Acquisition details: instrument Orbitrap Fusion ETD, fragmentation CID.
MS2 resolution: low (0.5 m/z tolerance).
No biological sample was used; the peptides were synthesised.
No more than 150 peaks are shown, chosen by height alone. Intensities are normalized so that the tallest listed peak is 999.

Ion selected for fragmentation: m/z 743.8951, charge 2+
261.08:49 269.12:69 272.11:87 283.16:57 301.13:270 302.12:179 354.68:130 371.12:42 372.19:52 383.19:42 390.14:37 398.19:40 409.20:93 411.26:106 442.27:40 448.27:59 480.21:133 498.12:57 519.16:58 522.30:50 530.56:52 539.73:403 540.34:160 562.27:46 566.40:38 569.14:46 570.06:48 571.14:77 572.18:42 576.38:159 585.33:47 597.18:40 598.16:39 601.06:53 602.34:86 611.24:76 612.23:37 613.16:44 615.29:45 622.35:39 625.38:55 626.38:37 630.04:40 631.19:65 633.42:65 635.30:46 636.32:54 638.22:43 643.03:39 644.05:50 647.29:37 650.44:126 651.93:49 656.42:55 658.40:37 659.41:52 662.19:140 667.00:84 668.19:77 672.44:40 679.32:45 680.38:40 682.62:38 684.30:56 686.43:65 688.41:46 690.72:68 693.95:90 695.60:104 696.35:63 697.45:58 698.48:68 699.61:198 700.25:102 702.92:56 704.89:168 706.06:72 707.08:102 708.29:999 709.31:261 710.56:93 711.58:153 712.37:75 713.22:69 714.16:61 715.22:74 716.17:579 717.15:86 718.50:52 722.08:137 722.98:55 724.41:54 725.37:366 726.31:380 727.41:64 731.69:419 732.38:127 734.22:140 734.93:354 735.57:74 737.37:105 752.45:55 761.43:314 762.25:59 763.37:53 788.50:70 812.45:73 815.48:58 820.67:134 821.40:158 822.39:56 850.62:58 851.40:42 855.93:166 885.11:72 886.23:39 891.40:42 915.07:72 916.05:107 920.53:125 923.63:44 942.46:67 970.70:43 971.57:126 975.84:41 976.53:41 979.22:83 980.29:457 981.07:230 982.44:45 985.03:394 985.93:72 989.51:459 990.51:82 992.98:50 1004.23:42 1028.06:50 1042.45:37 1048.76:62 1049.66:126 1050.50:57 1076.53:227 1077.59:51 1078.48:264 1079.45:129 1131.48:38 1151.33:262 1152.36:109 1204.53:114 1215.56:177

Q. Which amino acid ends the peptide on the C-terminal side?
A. That is arginine (R).

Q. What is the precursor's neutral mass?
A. 1485.776 Da, which is the difference m/z − 1.00728 multiplied by 2.

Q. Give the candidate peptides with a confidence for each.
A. PGGAGASPELQLHPR (99%)

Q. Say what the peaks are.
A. 272.11: y_2 | 409.20: y_3 | 522.30: y_4 | 650.44: y_5 | 989.51: y_8 | 1076.53: y_9 | 1204.53: y_11 | 667.00: y_13^2 | 695.60: y_14^2 | 283.16: b_4 | 411.26: b_6 | 498.12: b_7 | 724.41: b_9 | 1078.48: b_12 | 1215.56: b_13 | 971.57: y_8-H2O | 480.21: b_7-H2O | 383.19: a_6 | 734.93: parent-H2O^2 | 990.51: y_8 M+1 | 1077.59: y_9 M+1 | 1079.45: b_12 M+1

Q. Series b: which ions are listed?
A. b4, b6, b7, b9, b12 and b13.

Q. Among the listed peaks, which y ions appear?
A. y2, y3, y4, y5, y8, y9, y11, y13 and y14.

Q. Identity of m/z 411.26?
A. Peak m/z 411.26 -> b_6: the first 6 residues (PGGAGA), charge 1+.